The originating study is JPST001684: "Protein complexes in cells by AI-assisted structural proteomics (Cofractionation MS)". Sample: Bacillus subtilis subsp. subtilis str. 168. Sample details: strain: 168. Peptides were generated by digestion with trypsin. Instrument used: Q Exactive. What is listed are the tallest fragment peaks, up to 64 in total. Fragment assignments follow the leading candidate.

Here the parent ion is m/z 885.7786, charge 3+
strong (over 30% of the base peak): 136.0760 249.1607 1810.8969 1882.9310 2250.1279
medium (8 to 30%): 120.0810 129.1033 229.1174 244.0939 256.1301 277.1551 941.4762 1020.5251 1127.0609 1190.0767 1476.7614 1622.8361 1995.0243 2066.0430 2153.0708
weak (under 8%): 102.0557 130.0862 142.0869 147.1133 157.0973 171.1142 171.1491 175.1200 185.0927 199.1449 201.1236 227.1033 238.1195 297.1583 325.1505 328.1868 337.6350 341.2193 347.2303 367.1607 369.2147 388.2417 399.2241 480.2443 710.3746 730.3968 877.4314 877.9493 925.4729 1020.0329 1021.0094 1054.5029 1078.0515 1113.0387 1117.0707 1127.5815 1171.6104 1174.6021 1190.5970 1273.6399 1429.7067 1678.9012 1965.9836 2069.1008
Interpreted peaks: 175.1200 y1; 388.2417 y3; 1622.8361 y14; 877.4314 y15 2+; 1810.8969 y16; 941.4762 y17 2+; 1995.0243 y18; 2066.0430 y19; 2153.0708 y20; 2250.1279 y21; 1190.0767 y22 2+; 277.1551 b2; 1117.0707 y21-NH3 2+; 249.1607 a2; 157.0973 internal PS-CO; 185.0927 internal PS; 227.1033 internal EP; 238.1195 internal PSA-H2O; 256.1301 internal PSA; 341.2193 internal VQL; 369.2147 internal PSAL; 102.0557 E immonium; 120.0810 F immonium; 136.0760 Y immonium
Sequence: YLEPSALAGMFGPVQLFSTEEGRR
Confidence in the match: 90%
Competing matches: none close
Mods: none | Explained intensity: 64% | Cleavages seen: 11 of 23 | From protein: Probable D-serine dehydratase (dsdA, P54555) | Location: 381-404 | Neutral mass: 2654.314 Da